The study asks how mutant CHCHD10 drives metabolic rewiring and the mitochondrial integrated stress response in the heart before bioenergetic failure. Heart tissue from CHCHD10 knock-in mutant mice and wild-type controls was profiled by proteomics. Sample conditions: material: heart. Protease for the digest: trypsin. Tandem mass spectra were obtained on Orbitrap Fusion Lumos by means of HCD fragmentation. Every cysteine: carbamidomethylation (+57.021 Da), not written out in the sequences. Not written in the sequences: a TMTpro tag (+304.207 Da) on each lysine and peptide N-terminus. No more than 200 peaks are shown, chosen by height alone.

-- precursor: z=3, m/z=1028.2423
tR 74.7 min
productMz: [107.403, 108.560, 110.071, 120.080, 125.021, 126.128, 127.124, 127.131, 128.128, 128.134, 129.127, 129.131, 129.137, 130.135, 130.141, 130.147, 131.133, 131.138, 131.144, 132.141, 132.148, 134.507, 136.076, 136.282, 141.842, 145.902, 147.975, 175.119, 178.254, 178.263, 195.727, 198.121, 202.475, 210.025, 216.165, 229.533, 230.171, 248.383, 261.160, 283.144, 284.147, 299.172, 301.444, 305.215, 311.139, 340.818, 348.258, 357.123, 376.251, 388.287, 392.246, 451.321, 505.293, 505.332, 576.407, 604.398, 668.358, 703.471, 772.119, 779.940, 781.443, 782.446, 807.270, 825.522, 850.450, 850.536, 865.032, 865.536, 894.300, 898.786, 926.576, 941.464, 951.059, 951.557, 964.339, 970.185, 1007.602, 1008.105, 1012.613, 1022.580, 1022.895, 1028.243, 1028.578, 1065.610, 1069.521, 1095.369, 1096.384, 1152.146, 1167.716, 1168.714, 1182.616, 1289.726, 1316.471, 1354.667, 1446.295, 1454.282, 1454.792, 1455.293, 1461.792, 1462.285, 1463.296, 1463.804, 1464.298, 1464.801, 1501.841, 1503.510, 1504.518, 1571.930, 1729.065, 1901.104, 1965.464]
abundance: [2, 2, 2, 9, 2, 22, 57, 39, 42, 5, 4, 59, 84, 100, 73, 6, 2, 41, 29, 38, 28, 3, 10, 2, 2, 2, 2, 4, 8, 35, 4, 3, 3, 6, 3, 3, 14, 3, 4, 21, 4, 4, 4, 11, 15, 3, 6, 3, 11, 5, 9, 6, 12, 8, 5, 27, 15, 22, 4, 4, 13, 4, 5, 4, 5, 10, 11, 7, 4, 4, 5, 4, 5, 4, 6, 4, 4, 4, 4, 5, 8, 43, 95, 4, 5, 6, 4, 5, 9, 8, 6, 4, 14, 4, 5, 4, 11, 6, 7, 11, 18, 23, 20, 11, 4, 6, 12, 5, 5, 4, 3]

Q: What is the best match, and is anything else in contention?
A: AEYLCQIGDKEGALTAFRK - very strong, 99%

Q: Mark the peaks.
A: 120.080 imm F; 126.128 reporter ion; 127.124 reporter ion; 127.131 reporter ion; 128.128 reporter ion; 128.134 reporter ion; 129.127 reporter ion; 129.131 reporter ion; 129.137 reporter ion; 130.135 reporter ion; 130.141 reporter ion; 130.147 reporter ion; 131.133 reporter ion; 131.138 reporter ion; 131.144 reporter ion; 132.141 reporter ion; 132.148 reporter ion; 136.076 imm Y; 299.172 QIG internal; 305.215 intact tag; 348.258 a1; 376.251 b1; 451.321 y1; 505.293 b2; 668.358 b3; 781.443 b4; 782.446 b4+i; 825.522 y4; 865.032 y10^2; 865.536 y10^2+i; 926.576 y5; 941.464 b5; 951.059 y12^2; 951.557 y12^2+i; 1007.602 y13^2; 1008.105 y13^2+i; 1022.580 precursor-NH3^3; 1028.243 precursor^3; 1028.578 precursor^3+i; 1069.521 b6; 1167.716 y8; 1168.714 y8+i; 1182.616 b7; 1289.726 y17^2; 1354.667 b9; 1729.065 y10; 1901.104 y12

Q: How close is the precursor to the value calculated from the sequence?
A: Theoretical m/z = 1028.2440, thus error = -1.7 ppm.

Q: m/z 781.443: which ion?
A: The peak at m/z 781.443 is b4: the first 4 residues (AEYL), charge 1+.